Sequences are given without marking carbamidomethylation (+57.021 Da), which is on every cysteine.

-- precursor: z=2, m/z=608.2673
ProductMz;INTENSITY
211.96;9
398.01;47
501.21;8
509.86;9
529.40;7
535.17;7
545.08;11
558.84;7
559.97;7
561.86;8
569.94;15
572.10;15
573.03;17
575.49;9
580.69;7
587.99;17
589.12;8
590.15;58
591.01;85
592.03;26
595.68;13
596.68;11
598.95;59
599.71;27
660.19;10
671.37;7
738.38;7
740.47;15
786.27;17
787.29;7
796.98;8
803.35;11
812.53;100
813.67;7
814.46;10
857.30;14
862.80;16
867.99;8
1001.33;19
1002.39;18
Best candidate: VDGSADDFSFR 0.99
Formula: C52H74N14O20; Precursor mass error: -0.3 ppm; Cleavages seen: 6 of 10; Observed mass: 1214.520 Da; Order taken from the database: G3-S4, F8-R11
Marked peaks: y9++ at 501.21; b6 at 545.08; y10++ at 558.84; parent-H2O++ at 598.95; b7 at 660.19; y5 at 671.37; y6 at 786.27; y6 isotope at 787.29; y7 at 857.30; y9 at 1001.33

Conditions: Peptides were produced with trypsin as the protease. Fragmentation | CID. Expect fragment mass errors of up to 0.5 m/z.